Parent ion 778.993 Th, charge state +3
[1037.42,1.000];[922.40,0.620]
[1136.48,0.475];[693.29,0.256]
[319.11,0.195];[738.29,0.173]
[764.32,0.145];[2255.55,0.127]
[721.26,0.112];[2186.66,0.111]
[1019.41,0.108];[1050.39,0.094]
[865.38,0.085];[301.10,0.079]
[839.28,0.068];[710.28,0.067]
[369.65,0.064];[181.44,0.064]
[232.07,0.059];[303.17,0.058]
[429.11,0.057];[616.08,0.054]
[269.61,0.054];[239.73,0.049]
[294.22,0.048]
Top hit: C[Carbamidomethyl]SAYNAAC[Carbamidomethyl]TSLVDGTAC[Carbamidomethyl]QEEK
How sure: 90%
PTMs: carbamidomethylation on C1, carbamidomethylation on C8 and carbamidomethylation on C17
Molecular formula: C92H147N27O38S3
Theoretical neutral mass: 2333.9562 Da
Share of listed intensity explained: 78%
Bond coverage: 8 of 20
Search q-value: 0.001
Species: Paramecium tetraurelia
Measured neutral mass: 2333.957 Da
Fragment assignments: 232.07 [internal AC[Carbamidomethyl]]; 301.10 [b3-18]; 319.11 [b3]; 693.29 [y5]; 721.26 [b7-17]; 738.29 [b7]; 764.32 [y6]; 865.38 [y7]; 922.40 [y8]; 1019.41 [y9-18]; 1037.42 [y9]; 1136.48 [y10]

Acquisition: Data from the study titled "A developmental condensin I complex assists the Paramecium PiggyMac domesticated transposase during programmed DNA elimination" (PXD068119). Species of origin: Paramecium tetraurelia. The digest was prepared with trypsin. Instrument used: timsTOF Pro 2.